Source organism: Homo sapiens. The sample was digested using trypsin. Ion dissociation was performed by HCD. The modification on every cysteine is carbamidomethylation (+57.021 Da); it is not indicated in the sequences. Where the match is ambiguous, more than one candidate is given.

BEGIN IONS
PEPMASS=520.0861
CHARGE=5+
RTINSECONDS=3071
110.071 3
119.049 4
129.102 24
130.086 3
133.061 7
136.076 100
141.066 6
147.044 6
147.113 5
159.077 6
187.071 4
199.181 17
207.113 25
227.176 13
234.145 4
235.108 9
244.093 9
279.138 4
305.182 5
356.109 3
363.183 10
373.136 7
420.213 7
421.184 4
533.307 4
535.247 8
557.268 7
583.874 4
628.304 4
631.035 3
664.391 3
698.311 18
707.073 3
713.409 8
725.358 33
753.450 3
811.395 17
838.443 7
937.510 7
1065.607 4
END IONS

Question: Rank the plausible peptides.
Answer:
1. YADQEVPRSPFKIKVLPAHDASK	0.99

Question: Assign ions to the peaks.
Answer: 110.071 immonium H | 129.102 y1-H2O | 130.086 y1-NH3 | 136.076 immonium Y | 141.066 AS-H2O internal | 147.113 y1 | 159.077 AS internal | 187.071 AD internal | 207.113 a2 | 234.145 y2 | 235.108 b2 | 244.093 DQ internal | 279.138 y5++ | 305.182 y3 | 363.183 y7++ | 373.136 DQE internal | 420.213 y4 | 421.184 PAHD internal | 533.307 y10++ | 557.268 y5 | 628.304 y6 | 631.035 y17+++ | 707.073 y19+++ | 713.409 PRSPFK internal | 725.358 y7 | 838.443 y8 | 937.510 y9 | 1065.607 y10